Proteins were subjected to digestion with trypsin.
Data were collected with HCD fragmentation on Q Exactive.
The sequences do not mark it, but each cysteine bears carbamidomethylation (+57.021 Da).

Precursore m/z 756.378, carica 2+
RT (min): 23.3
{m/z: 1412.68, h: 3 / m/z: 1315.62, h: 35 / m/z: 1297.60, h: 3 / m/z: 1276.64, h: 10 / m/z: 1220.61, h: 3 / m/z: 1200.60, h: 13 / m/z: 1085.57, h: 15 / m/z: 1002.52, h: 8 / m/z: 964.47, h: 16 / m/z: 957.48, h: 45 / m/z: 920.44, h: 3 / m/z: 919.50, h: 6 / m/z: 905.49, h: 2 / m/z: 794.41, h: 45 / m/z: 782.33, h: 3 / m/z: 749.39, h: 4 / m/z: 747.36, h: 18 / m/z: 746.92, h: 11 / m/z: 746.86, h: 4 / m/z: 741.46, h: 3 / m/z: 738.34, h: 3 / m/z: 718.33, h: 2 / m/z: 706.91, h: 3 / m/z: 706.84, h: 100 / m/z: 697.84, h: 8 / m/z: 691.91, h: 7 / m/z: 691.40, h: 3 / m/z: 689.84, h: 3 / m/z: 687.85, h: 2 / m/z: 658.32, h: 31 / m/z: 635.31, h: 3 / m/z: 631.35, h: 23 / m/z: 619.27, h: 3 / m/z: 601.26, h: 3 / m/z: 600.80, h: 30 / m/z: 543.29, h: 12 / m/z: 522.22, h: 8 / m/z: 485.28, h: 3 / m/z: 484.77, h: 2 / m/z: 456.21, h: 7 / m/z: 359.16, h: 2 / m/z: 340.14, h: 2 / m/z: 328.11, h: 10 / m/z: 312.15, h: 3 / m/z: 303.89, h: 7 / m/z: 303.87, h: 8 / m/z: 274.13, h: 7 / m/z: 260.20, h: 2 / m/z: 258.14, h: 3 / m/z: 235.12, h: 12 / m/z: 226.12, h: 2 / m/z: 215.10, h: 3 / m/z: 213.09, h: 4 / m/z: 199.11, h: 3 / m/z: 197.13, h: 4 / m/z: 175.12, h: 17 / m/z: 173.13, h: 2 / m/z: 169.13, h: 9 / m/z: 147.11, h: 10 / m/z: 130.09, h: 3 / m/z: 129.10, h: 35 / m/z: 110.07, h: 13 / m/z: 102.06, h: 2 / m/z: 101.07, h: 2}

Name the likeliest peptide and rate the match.
1) VPN(deam)DKYYGAQTVR (prob. 0.99)

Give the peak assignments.
175.12 y1 | 631.35 y6 | 794.41 y7 | 957.48 y8 | 1085.57 y9 | 543.29 y9^2+ | 1200.60 y10 | 600.80 y10^2+ | 1315.62 y11 | 658.32 y11^2+ | 1412.68 y12 | 706.84 y12^2+ | 197.13 b2 | 312.15 b3 | 697.84 y12-18^2+ | 169.13 a2 | 747.36 prec-18^2+ | 213.09 internal PN(deam) | 328.11 internal PN(deam)D | 359.16 internal N(deam)DK | 456.21 internal PN(deam)DK | 522.22 internal N(deam)DKY | 619.27 internal PN(deam)DKY | 782.33 internal PN(deam)DKYY | 101.07 immonium Q

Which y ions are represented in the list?
y1, y6, y7, y8, y9, y10, y11 and y12.

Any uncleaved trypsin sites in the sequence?
Yes: after K5 (1 in all).

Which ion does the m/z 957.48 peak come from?
The annotation at m/z 957.48 is y8, which stands for the last 8 residues (YYGAQTVR), charge 1+.